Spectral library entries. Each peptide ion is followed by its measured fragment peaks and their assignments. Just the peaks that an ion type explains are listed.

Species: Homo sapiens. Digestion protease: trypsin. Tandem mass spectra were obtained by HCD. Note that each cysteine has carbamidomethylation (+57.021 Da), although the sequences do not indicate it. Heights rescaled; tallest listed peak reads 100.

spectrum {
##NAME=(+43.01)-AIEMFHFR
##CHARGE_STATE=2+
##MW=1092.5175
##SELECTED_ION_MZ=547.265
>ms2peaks
866.397;100 y_6
737.355;71 y_5
606.314;56 y_4
459.246;34 y_3
228.134;31 b_2
322.187;24 y_2
357.177;22 b_3
424.697;20 y_6-H2O²⁺
175.119;20 y_1
243.134;19 internal-IE
979.481;13 y_7
848.387;12 y_6-H2O
110.072;11 imm(H)
115.051;11 b_1
369.181;10 y_5²⁺
490.245;10 y_7²⁺
433.703;10 y_6²⁺
200.139;10 a_2
215.139;10 internal-IE-CO
120.081;9 imm(F)
285.135;7 internal-FH
442.220;6 y_3-NH3
303.661;6 y_4²⁺
102.055;5 imm(E)
720.329;5 y_5-NH3
538.751;4 precursor-NH3²⁺
104.053;4 imm(M)
545.219;3 internal-EMFH
488.217;3 b_4
416.175;3 internal-MFH
}
Match probability: 99%

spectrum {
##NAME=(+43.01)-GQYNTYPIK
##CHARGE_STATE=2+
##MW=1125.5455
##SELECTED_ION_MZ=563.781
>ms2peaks
86.097;100 imm(L/I)
357.249;82 y_3
129.102;78 y_1-H2O
136.076;76 imm(Y)
147.113;66 y_1
84.081;62 imm(K-NH3)
84.045;40 imm(Q-NH3)
101.071;38 imm(Q)
229.093;37 b_2
130.086;32 y_1-NH3
183.149;29 internal-PI-CO
101.035;21 b_1
211.144;16 internal-PI
520.310;15 y_4
260.197;15 y_2
735.397;13 y_6
201.099;12 a_2
216.098;11 internal-NT
898.459;11 y_7
361.150;10 internal-YNT-H2O
379.161;9 internal-YNT
278.113;5 internal-YN
}
Match probability: 99%

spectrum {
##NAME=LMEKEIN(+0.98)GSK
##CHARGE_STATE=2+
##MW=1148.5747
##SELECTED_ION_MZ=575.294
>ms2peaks
129.102;100 y_1-H2O
217.137;67 a_2
905.456;47 y_8
406.193;44 y_4
291.166;36 y_3
518.752;35 y_9²⁺
776.417;27 y_7
444.226;26 y_8-H2O²⁺
147.113;24 y_1
245.131;24 b_2
648.318;24 y_6
130.086;15 y_1-NH3
631.309;14 b_5
887.442;13 y_8-H2O
358.161;13 internal-EIN(+0.98)
1036.498;13 y_9
234.143;9 y_2
104.053;9 imm(M)
102.055;9 imm(E)
}
Match probability: 99%

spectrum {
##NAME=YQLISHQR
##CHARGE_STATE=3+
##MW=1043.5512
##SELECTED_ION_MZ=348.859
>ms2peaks
136.076;100 imm(Y)
527.269;58 y_4
432.738;29 y_7-NH3²⁺
640.353;20 y_5
199.181;16 internal-LI-CO
264.138;15 y_4²⁺
110.072;13 imm(H)
377.223;12 y_6²⁺
432.247;11 y_7-H2O²⁺
440.237;11 y_3
303.177;11 y_2
175.119;10 y_1
320.680;9 y_5²⁺
220.622;6 y_3²⁺
292.128;6 b_2
227.176;4 internal-LI
510.244;2 y_4-NH3
275.103;2 b_2-NH3
509.259;2 y_4-H2O
225.099;1 internal-SH
286.152;1 y_2-NH3
}
Match probability: 99%

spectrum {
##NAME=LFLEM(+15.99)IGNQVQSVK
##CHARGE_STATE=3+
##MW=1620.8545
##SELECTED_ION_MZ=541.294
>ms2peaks
233.166;100 a_2
120.082;69 imm(F)
261.161;54 b_2
560.344;52 y_5
461.274;41 y_4
333.215;39 y_3
444.248;34 y_4-NH3
147.113;31 y_1
859.465;28 y_8
650.324;26 b_5
443.263;26 y_4-H2O
802.446;20 y_7
130.087;18 y_1-NH3
842.441;17 y_8-NH3
259.076;15 internal-EM(+15.99)-H2O
277.086;15 internal-EM(+15.99)
129.103;15 y_1-H2O
233.133;15 internal-M(+15.99)I-CO
688.404;14 y_6
586.327;13 b_5-CH4SO
671.380;12 y_6-NH3
243.135;12 internal-LE
622.331;12 a_5
297.157;12 internal-VQS-H2O
315.169;11 internal-VQS
246.182;10 y_2
374.247;9 b_3
261.128;9 internal-M(+15.99)I
172.073;8 internal-GN
215.139;8 internal-LE-CO
228.135;8 internal-QV
}
Match probability: 99%